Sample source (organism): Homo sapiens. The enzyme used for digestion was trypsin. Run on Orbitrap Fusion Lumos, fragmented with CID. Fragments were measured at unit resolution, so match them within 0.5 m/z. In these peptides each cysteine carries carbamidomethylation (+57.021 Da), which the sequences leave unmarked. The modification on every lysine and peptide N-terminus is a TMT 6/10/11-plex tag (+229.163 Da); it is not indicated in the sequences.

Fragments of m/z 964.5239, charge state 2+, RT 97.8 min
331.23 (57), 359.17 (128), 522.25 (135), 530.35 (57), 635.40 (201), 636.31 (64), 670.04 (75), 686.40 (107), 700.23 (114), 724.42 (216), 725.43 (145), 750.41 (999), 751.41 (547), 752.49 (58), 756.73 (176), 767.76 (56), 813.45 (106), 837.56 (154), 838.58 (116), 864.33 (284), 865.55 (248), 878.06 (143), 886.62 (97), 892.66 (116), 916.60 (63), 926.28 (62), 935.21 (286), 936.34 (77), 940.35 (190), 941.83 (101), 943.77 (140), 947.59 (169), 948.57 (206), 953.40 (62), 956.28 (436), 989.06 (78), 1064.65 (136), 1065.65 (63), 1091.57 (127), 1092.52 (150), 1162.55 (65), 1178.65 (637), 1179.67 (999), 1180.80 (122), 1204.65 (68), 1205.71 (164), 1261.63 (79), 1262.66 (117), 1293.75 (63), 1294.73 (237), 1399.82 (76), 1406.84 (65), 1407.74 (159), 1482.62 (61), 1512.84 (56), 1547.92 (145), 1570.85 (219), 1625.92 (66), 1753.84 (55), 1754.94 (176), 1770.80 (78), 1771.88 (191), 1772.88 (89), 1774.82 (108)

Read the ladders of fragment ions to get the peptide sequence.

In neutral form, the 2+ precursor at m/z 964.5239 has a mass of 1927.033 Da.

Stepping through the y ions from the C-terminus, beginning from water plus a proton (19.018):
y ion 530.35: +511.33 = unidentified residues
y ion 724.42: +194.07 = a mass that would fit G + H, or P + P
y ion 837.56: +113.14 = L/I
y ion 1064.65: +227.09 = a mass that would fit A + R, or L/I + N, or Q + V
y ion 1178.65: +114.00 = N
y ion 1293.75: +115.10 = D
y ion 1406.84: +113.09 = L/I
The gap from the last y ion to the whole peptide (MH+) is 521.20, which corresponds to a mass that would fit E + Y, after taking off the terminal +229.16

From the N-terminus, the b series, with one proton (1.007) as its origin:
b1 359.17: +358.16 = E with the terminal +229.16
b2 522.25: +163.08 = Y
b3 635.40: +113.15 = L/I
b4 750.41: +115.01 = D
b5 864.33: +113.92 = N
b7 1091.57: +227.24 = a mass that would fit A + R, or L/I + N, or Q + V
b8 1204.65: +113.08 = L/I
b9 1261.63: +56.98 = G
b ion 1753.84: +492.21 = unidentified residues
From the end of the b ladder to the whole peptide (MH+, less water): 156.19 = R

The complement of y 530.35 lies 137.07 from b 1261.63: H
The complement of y 530.35 lies 355.14 from b 1753.84: unidentified residues

The steps fix EYLDN[227.24 Da]LGH[355.14 Da]R, where a mass stands for residues that they leave open. L stands for leucine or isoleucine, which have the same mass.

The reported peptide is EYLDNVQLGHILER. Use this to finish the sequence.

227.24: VQ, 227.127 by calculation
355.14: ILE, 355.211 by calculation
Peptide mass: 1927.037 Da (calculated).

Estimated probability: 0.99
Explained peaks: a1 331.23, b1 359.17, b2 522.25, y4 530.35, b3 635.40, b3 isotope 636.31, y6 724.42, b4 750.41, b4 isotope 751.41, y7 837.56, b5 864.33, y8-H2O 947.59, y8-NH3 948.57, y9 1064.65, y9 isotope 1065.65, b7 1091.57, y10 1178.65, b8 1204.65, b9 1261.63, y11 1293.75, y12 1406.84, b13 1753.84